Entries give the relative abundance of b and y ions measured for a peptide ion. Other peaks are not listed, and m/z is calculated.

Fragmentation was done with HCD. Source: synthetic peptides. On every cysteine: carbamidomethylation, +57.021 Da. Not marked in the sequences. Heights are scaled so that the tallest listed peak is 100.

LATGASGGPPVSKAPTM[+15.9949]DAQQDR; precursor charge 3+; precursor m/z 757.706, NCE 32
175.119	20	y1
185.128	40	b2
286.176	9	b3
290.146	4	y2
343.198	9	b4
414.235	8	b5
418.204	3	y3
539.235	25	y9^2
546.263	8	y4
574.754	11	y10^2
617.300	26	y5
638.801	7	y11^2
682.317	13	y12^2
732.327	14	y6
780.378	23	y14^2
828.904	100	y15^2
857.415	28	y16^2
885.926	53	y17^2
929.442	64	y18^2
964.960	23	y19^2
980.410	5	y8
993.471	26	y20^2
1043.995	20	y21^2
1077.463	43	y9
1148.500	20	y10
1363.627	8	y12

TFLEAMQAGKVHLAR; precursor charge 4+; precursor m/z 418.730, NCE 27
175.119	30	y1
246.156	9	y2
249.123	44	b2
359.240	13	y3
362.235	7	y6^2
370.878	12	y10^3
390.746	24	y7^2
394.557	11	y11^3
426.264	61	y8^2
475.266	32	y13^3
490.293	30	y9^2
491.250	6	b4
496.299	29	y4
524.289	9	y14^3
555.814	39	y10^2
562.287	6	b5
588.808	6	b11^2
591.332	100	y11^2
595.367	27	y5
655.854	64	y12^2
749.398	5	b14^2
780.484	13	y7
851.521	5	y8

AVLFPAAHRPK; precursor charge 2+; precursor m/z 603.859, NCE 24
147.113	15	y1
171.113	14	b2
244.166	8	y2
284.197	46	b3
388.730	31	y7^2
400.267	3	y3
431.265	12	b4
462.264	30	y8^2
518.806	24	y9^2
537.326	5	y4
568.340	2	y10^2
608.363	4	y5
679.400	5	y6
776.453	100	y7
923.521	14	y8
963.552	6	b9
1036.605	7	y9

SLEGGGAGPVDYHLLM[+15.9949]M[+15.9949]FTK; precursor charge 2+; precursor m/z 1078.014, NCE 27
147.113	5	y1
201.123	14	b2
248.160	14	y2
330.166	6	b3
395.229	9	y3
444.209	6	b5
501.230	6	b6
542.264	18	y4
572.267	18	b7
629.289	23	b8
665.812	6	y10^2
689.300	23	y5
763.873	13	y12^2
792.383	58	y13^2
802.384	24	y6
807.385	9	b16^2
825.410	19	b10
827.902	26	y14^2
856.413	32	y15^2
884.923	27	y16^2
913.434	100	y17^2
915.468	25	y7
940.437	39	b11
977.956	52	y18^2
1004.961	18	b19^2
1034.498	10	y19^2
1052.527	26	y8
1103.500	13	b12
1215.590	50	y9
1240.559	18	b13
1330.617	31	y10
1353.643	18	b14
1466.727	23	b15
1526.738	37	y12
1583.760	44	y13
1613.763	10	b16
1654.797	6	y14
1825.861	5	y17